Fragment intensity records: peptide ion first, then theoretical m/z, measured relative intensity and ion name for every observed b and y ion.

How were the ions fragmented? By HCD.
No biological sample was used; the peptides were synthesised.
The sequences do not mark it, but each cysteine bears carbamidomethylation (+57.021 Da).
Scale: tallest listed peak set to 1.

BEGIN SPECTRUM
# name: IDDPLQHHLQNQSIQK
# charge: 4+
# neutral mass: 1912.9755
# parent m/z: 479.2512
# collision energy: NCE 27
mz	norm. int.	ion
147.113	0.15	y1
229.118	0.11	b2
275.171	0.11	y2
344.145	0.12	b3
388.255	0.09	y3
399.872	0.01	b10+++
437.886	0.02	b11+++
441.198	0.06	b4
475.287	0.27	y4
478.733	0.08	b8++
479.769	0.42	y8++
524.286	1.00	y13+++
548.299	0.10	y9++
562.629	0.28	y14+++
589.964	0.09	b15+++
599.304	0.08	b10++
600.971	0.82	y15+++
603.346	0.05	y5
616.828	0.19	y10++
656.326	0.13	b11++
680.858	0.11	y11++
717.389	0.11	y6
720.355	0.06	b12++
737.400	0.12	y12++
763.871	0.06	b13++
785.926	0.27	y13++
845.448	0.05	y7
956.458	0.02	b8
958.532	0.02	y8
1069.542	0.02	b9
1095.591	0.02	y9
END SPECTRUM

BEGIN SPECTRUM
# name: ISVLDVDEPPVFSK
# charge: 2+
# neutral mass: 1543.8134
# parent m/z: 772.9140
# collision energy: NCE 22
mz	norm. int.	ion
147.113	0.04	y1
201.123	0.13	b2
234.145	0.21	y2
300.192	0.40	b3
381.213	0.43	y3
413.276	0.24	b4
528.303	0.28	b5
577.334	0.06	y5
623.322	0.11	y11++
627.371	0.17	b6
672.856	0.22	y12++
674.387	0.89	y6
716.372	0.07	y13++
742.398	0.13	b7
803.430	0.30	y7
871.441	0.25	b8
918.457	1.00	y8
968.494	0.01	b9
1017.525	0.47	y9
1132.552	0.99	y10
1164.615	0.18	b11
1245.636	0.51	y11
1311.683	0.06	b12
1344.705	0.08	y12
1398.715	0.03	b13
1431.737	0.06	y13
END SPECTRUM

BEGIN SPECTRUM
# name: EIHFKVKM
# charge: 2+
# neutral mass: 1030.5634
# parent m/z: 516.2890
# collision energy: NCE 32
mz	norm. int.	ion
150.058	0.25	y1
243.134	0.05	b2
278.153	0.35	y2
377.222	0.11	y3
377.716	0.02	b6++
380.193	0.35	b3
395.226	1.00	y6++
441.763	0.20	b7++
451.768	0.13	y7++
505.317	0.19	y4
527.261	0.12	b4
652.385	0.41	y5
655.356	0.08	b5
754.425	0.12	b6
789.444	0.29	y6
882.520	0.03	b7
END SPECTRUM

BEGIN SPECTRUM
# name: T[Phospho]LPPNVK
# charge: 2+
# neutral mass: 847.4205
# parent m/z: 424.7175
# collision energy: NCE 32
mz	norm. int.	ion
147.113	0.07	y1
246.181	0.02	y2
277.668	0.34	y5++
334.211	0.02	y6++
360.224	0.03	y3
457.277	0.28	y4
554.330	1.00	y5
667.414	0.06	y6
END SPECTRUM

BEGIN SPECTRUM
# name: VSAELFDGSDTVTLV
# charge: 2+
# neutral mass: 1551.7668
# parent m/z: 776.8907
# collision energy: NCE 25
mz	norm. int.	ion
118.086	0.09	y1
187.108	0.07	b2
231.170	1.00	y2
332.218	0.34	y3
387.187	0.30	b4
500.271	0.51	b5
647.340	0.51	b6
762.367	0.23	b7
906.441	0.13	y9
1021.447	0.19	b10
1053.510	0.10	y10
1122.495	0.38	b11
1221.563	0.24	b12
1322.611	0.35	b13
END SPECTRUM

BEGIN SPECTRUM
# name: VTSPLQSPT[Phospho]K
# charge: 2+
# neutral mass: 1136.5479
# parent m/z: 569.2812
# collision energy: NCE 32
mz	norm. int.	ion
147.113	0.14	y1
201.123	0.69	b2
425.180	0.16	y3
425.707	0.43	y7++
469.223	0.10	y8++
512.212	0.27	y4
640.270	0.10	y5
753.354	0.07	y6
850.407	0.98	y7
937.439	1.00	y8
1038.487	0.37	y9
END SPECTRUM

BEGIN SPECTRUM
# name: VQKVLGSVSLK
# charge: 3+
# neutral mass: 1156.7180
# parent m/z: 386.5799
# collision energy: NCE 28
mz	norm. int.	ion
147.113	0.51	y1
223.652	0.03	y4++
228.134	0.18	b2
260.197	0.18	y2
267.168	0.03	y5++
347.229	0.41	y3
356.229	0.18	b3
446.297	0.15	y4
455.298	0.18	b4
465.803	0.19	y9++
529.832	0.09	y10++
533.329	0.19	y5
590.351	1.00	y6
703.435	0.67	y7
712.435	0.04	b7
802.503	0.54	y8
END SPECTRUM

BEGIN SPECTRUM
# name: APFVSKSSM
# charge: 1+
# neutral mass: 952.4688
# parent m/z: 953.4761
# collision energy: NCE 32
mz	norm. int.	ion
169.097	0.32	b2
316.166	1.00	b3
415.234	0.48	b4
452.217	0.33	y4
502.266	0.28	b5
539.249	0.47	y5
630.361	0.31	b6
638.318	0.15	y6
717.393	0.28	b7
804.425	0.09	b8
882.439	0.10	y8
END SPECTRUM